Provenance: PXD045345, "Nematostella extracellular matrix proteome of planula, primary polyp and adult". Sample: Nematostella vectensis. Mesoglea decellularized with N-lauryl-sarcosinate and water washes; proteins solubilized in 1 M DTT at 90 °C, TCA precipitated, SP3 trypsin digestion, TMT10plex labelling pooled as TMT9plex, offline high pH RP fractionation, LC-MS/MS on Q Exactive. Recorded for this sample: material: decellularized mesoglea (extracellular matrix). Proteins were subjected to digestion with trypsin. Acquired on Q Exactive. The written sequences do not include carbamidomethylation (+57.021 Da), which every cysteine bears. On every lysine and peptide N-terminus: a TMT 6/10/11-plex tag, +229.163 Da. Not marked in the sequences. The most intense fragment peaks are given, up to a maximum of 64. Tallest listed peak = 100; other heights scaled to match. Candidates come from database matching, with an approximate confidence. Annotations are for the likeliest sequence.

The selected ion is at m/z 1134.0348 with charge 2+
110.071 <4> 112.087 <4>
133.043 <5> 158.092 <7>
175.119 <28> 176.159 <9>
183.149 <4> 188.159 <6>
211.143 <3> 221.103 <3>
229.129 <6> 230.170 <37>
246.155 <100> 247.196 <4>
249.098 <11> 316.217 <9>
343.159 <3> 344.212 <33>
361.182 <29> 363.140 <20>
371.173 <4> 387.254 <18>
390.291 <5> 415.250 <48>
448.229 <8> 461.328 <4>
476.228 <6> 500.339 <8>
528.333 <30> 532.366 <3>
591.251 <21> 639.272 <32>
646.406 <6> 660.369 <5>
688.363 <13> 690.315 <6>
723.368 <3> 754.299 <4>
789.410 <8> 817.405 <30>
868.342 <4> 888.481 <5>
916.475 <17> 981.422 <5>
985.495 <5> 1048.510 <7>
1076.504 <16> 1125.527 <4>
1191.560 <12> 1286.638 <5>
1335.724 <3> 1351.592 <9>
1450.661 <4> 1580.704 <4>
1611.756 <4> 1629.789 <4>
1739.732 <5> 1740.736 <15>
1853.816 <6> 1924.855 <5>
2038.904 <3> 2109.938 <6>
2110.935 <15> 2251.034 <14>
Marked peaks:
- 175.119: y1
- 246.155: y2
- 361.182: y3
- 639.272: y5
- 754.299: y6
- 868.342: y7
- 981.422: y8
- 1191.560: y10
- 1351.592: y11
- 1450.661: y12
- 1739.732: y14
- 344.212: b1
- 415.250: b2
- 528.333: b3
- 688.363: b4
- 817.405: b5
- 916.475: b6
- 1076.504: b7
- 1286.638: b9
- 158.092: y1-NH3
- 229.129: y2-NH3
- 1611.756: b12-NH3
- 316.217: a1
- 387.254: a2
- 500.339: a3
- 660.369: a4
- 789.410: a5
- 888.481: a6
- 1048.510: a7
- 1125.527: prec-NH3^2
- 183.149: int. PI-CO
- 211.143: int. PI
- 343.159: int. LND
- 371.173: int. CPI
- 112.087: Imm-R-NH3
- 133.043: Imm-C(cam)
- 230.170: tag ion
Match: NAICEVCPILNDYDDAR
Confidence in the match: very high, 99%
Mods: only the fixed ones | Chemical formula: C92[13C]4H152N25[15N]O33S2 | Theoretical neutral mass: 2266.0561 Da | Error: -0.5 ppm | Intensity explained: 74% | Bonds covered: 14 of 16 | Protein's organism: Nematostella vectensis